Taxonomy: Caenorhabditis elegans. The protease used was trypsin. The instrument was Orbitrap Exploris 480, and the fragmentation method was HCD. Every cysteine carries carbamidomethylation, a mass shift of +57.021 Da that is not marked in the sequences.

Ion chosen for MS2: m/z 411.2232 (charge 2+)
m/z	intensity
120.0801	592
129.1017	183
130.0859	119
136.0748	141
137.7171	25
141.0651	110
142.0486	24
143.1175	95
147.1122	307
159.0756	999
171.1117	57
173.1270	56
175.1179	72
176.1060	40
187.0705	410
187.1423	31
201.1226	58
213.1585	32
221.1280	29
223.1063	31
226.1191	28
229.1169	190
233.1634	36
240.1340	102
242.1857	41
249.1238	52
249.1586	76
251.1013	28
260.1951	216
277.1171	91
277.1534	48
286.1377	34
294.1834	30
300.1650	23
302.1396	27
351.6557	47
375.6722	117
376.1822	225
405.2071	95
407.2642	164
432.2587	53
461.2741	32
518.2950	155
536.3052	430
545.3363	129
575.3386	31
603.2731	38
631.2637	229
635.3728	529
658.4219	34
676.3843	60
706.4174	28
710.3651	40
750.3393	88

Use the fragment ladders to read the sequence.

Since the precursor at m/z 411.2232 has charge 2+, its neutral mass is 820.432 Da.

Stepping through the y ions from the C-terminus, beginning from water plus a proton (19.018):
y1 147.1122: +128.0944 = K
y2 260.1951: +113.0829 = L/I
y3 407.2642: +147.0691 = F
y4 536.3052: +129.0410 = E
y5 635.3728: +99.0676 = V
y6 706.4174: +71.0446 = A
What remains between the final y ion and the whole peptide (MH+)? 115.02 = D

Beginning at a proton (1.007), read the b ions from the N-terminus:
b(n) 187.0705: +186.0632 = a gap that fits W, or A + D, or E + G (order open)
b(n) 286.1377: +99.0672 = V

The match is the peptide DAVEFLK. Its calculated mass is 820.433 Da. Caveat: nothing in these steps tells L from I.

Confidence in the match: 99%
Fragment matches:
159.0756: a2
120.0801: imm(F)
635.3728: y5
536.3052: y4
187.0705: b2
147.1122: y1
376.1822: internal VEF
260.1951: y2
229.1169: internal VE
129.1017: y1-H2O
407.2642: y3
518.2950: y4-H2O
130.0859: y1-NH3
143.1175: internal AV-CO
277.1171: internal EF
201.1226: internal VE-CO
171.1117: internal AV
249.1238: internal EF-CO
242.1857: y2-H2O
286.1377: b3
706.4174: y6